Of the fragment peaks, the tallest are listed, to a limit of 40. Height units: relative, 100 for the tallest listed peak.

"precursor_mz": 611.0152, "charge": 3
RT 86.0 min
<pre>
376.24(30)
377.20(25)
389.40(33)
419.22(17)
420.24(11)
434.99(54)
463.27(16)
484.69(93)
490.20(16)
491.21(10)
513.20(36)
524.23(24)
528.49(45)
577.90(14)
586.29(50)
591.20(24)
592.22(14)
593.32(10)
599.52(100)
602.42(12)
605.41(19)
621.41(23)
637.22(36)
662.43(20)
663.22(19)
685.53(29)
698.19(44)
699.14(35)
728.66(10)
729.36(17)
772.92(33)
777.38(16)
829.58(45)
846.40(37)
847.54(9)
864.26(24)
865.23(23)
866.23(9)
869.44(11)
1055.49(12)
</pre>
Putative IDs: {"[TMT6plex]-VQIAQVVGESTAMLR": "90%"}
Mods: a TMT 6/10/11-plex tag on the N-terminus
Monoisotopic mass: 1830.0236 Da
Precursor mass error: +0.1 ppm
Observed mass: 1830.024 Da
Peak annotations:
* 419.22 = y3
* 490.20 = y4
* 591.20 = y5
* 864.26 = y8
* 484.69 = b7++
* 513.20 = b8++
* 772.92 = b13++
* 662.43 = b11-H2O++
* 698.19 = b12-H2O++
* 605.41 = parent-H2O+++

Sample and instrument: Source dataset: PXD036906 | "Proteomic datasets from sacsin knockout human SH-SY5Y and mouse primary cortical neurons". The origin of the sample is Mus musculus. Cleaved with trypsin. Fragmentation used: CID. Fragment masses are of low resolution, good to about 0.5 m/z.